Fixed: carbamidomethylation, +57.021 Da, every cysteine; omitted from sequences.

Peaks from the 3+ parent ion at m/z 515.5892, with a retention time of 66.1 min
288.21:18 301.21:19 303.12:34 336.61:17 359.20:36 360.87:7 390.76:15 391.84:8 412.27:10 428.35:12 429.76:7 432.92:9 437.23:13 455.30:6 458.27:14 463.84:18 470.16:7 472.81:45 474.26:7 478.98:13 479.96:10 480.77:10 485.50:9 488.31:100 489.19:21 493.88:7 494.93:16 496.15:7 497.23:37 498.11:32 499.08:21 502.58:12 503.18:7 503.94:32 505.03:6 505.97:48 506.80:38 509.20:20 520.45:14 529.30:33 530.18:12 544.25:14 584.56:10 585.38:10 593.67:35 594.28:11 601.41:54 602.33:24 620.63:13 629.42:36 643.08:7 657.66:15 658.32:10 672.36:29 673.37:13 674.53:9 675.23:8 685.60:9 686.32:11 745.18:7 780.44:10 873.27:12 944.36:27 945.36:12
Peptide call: DDLNTDAQALEALR
Confidence in the match: almost certain, 99%
Other candidates: none in contention
Molecular formula: C63H105N19O26
Calculated mass: 1543.7478 Da
Mass error: -1.3 ppm
Intensity explained: 49%
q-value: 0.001
Order taken from the database: L3-N4, D6-A7
Peaks accounted for: 288.21 -> y2+, 301.21 -> y5++, 359.20 -> y3+, 437.23 -> b8++, 458.27 -> b4+, 463.84 -> b9-H2O++, 472.81 -> b9++, 488.31 -> y4+, 489.19 -> y4+ isotope, 493.88 -> y9++, 529.30 -> b10++, 544.25 -> y10++, 593.67 -> b11++, 601.41 -> y5+ or y11++, 629.42 -> b12++, 658.32 -> y12++, 672.36 -> y6+, 673.37 -> y6+ isotope, 686.32 -> b13++, 745.18 -> b7+, 873.27 -> b8+, 944.36 -> b9+, 945.36 -> b9+ isotope

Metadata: enzyme=trypsin. MS2 fragmentation method: CID. Fragment m/z values are accurate only to about 0.5.